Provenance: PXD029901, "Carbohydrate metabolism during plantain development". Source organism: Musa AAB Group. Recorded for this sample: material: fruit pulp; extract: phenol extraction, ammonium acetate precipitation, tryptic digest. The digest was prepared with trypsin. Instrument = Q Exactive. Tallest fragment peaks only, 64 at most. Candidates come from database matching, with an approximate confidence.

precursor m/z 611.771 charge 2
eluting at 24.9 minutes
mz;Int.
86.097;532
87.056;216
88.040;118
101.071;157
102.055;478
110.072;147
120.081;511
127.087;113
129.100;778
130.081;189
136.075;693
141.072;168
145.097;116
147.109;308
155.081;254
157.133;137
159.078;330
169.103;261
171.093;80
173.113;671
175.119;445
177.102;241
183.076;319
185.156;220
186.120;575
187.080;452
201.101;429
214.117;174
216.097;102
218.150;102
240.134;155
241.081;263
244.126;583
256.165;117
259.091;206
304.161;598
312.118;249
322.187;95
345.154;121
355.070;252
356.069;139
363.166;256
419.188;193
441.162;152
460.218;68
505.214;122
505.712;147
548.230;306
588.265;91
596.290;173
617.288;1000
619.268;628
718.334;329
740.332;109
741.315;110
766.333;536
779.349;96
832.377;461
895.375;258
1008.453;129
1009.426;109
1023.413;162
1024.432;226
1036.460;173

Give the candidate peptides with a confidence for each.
{"GEGFNTPTDER": "firm, 99%"}

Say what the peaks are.
immonium N 87.056
immonium D 88.040
immonium E 102.055
immonium F 120.081
a2 159.078
y1 175.119
a3 216.097
y2 304.161
internal-FNT-H2O 345.154
internal-FNT 363.166
y3 419.188
internal-FNTP 460.218
y5 617.288
y6 718.334
y7 832.377
y9 1036.460